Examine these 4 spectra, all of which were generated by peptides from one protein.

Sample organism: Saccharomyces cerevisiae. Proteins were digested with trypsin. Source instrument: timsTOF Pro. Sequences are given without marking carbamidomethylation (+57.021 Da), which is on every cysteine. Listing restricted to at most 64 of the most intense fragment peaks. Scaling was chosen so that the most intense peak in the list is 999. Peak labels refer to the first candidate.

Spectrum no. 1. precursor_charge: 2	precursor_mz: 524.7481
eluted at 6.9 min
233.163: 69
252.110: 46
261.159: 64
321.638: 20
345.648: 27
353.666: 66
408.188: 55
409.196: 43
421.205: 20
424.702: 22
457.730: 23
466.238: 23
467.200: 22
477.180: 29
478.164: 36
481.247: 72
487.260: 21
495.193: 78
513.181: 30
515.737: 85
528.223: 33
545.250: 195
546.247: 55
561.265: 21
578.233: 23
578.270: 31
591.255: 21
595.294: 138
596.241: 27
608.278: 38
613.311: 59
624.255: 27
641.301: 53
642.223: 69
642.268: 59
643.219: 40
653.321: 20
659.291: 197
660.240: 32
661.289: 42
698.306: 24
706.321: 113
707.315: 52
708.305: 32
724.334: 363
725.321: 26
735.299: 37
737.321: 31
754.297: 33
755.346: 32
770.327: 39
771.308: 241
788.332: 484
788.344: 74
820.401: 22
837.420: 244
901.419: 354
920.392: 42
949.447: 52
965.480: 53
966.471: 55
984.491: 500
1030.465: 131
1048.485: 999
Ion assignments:
* 233.163 = a2
* 261.159 = b2
* 321.638 = y5-NH3 2+
* 408.188 = y3
* 495.193 = internal ENHN
* 515.737 = p-H2O 2+
* 528.223 = y4-NH3
* 545.250 = y4
* 595.294 = y5-CH4SO
* 613.311 = a5
* 641.301 = b5
* 642.268 = y5-NH3
* 659.291 = y5
* 724.334 = y6-CH4SO
* 755.346 = b6
* 770.327 = y6-H2O
* 771.308 = y6-NH3
* 788.332 = y6
* 837.420 = y7-CH4SO
* 901.419 = y7
* 1048.485 = p
Best match: FLENHNM[Oxidation]K (confidence 0.99)

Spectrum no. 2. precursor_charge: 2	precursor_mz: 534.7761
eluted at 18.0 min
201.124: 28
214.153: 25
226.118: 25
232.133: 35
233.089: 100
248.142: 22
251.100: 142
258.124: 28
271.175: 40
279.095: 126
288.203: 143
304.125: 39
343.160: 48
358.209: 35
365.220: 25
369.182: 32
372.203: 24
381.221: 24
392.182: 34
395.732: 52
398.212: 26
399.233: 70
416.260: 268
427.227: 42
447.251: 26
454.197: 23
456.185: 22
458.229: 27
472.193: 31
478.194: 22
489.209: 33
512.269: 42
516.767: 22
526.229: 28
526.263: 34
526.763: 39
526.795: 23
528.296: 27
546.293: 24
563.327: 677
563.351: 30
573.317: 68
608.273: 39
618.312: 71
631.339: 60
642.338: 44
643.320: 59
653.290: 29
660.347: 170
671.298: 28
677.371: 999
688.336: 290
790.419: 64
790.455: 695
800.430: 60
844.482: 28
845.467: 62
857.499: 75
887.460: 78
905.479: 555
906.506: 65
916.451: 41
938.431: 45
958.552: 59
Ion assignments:
* 251.100 = a2
* 271.175 = y2-NH3
* 279.095 = b2
* 288.203 = y2
* 343.160 = internal DLN
* 392.182 = b3
* 395.732 = y6 2+
* 399.233 = y3-NH3
* 416.260 = y3
* 526.263 = p-NH3 2+
* 526.763 = p-NH3 2+ isotope
* 563.327 = y4
* 653.290 = b5
* 660.347 = y5-NH3
* 677.371 = y5
* 790.455 = y6
* 887.460 = y7-H2O
* 905.479 = y7
Best match: YDLNFQLR (confidence 0.99)

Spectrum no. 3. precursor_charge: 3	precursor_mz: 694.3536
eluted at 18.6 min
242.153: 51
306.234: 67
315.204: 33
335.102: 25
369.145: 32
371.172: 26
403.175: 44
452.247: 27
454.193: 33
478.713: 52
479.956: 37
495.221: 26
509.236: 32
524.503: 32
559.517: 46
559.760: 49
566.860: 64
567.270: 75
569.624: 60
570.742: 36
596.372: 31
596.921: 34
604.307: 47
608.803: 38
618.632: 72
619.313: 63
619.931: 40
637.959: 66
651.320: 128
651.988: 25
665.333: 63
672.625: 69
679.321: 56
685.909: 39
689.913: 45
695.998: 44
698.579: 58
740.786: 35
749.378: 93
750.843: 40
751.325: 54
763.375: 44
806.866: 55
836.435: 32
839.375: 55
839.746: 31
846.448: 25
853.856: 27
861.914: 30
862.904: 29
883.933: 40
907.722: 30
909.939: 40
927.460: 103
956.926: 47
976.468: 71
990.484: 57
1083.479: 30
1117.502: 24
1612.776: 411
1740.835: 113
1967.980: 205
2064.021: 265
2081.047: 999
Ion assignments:
* 371.172 = internal CPL
* 452.247 = b4-NH3
* 567.270 = b5-NH3
* 604.307 = y5
* 665.333 = y11 2+
* 749.378 = y13 2+
* 861.914 = y15-H2O 2+
* 927.460 = y16 2+
* 1117.502 = y9
* 1612.776 = y14
* 1740.835 = y15
* 1967.980 = y17
* 2081.047 = p
Best match: INLQDPAIVNHFDCPLSK (confidence 0.99)

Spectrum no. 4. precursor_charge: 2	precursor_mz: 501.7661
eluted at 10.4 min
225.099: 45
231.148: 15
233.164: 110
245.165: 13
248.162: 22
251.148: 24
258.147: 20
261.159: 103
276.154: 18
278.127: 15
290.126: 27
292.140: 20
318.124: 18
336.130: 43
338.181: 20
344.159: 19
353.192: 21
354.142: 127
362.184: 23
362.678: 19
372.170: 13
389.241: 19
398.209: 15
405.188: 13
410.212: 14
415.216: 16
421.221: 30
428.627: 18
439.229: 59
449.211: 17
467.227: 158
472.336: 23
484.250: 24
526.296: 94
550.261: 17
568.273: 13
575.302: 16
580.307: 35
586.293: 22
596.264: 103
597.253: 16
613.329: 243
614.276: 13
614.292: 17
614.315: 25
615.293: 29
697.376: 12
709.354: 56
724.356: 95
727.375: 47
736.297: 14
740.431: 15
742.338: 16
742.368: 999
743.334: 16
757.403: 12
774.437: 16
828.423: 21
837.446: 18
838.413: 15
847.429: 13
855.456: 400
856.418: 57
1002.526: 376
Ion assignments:
* 225.099 = internal SH
* 233.164 = a2
* 251.148 = internal HL
* 258.147 = y2-H2O
* 261.159 = b2
* 276.154 = y2
* 336.130 = internal ESH-H2O
* 338.181 = internal SHL
* 354.142 = internal ESH
* 389.241 = y3
* 467.227 = internal LESH
* 526.296 = y4
* 586.293 = a5
* 613.329 = y5
* 614.292 = b5
* 724.356 = y6-H2O
* 727.375 = b6
* 742.368 = y6
* 828.423 = a7
* 837.446 = y7-H2O
* 838.413 = b7-H2O
* 855.456 = y7
* 856.418 = b7
* 1002.526 = p
Best match: FLESHLEK (confidence 0.99)

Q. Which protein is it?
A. Vacuolar membrane protein PEP3 (PEP3, P27801).

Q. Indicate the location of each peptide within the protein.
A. INLQDPAIVNHFDCPLSK (41-58), FLESHLEK (485-492), YDLNFQLR (661-668), FLENHNMK (781-788).

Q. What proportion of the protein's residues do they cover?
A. Sequence coverage: 42/918 residues, 5%.